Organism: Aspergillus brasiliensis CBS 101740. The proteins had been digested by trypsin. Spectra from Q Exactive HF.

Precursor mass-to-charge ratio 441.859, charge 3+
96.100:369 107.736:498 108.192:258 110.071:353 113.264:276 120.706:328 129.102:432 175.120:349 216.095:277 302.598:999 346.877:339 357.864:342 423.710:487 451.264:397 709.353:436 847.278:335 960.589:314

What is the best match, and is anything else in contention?
TNM[Oxidation]DHEEYLR [secure]

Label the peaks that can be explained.
imm. H	110.071
y1	175.120
b2	216.095
y6++	423.710
y3	451.264
y5	709.353

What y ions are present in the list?
y1, y3, y5 and y6.

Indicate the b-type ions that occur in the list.
b2.

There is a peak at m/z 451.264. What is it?
m/z 451.264 is y3: the last 3 residues (YLR), charge 1+.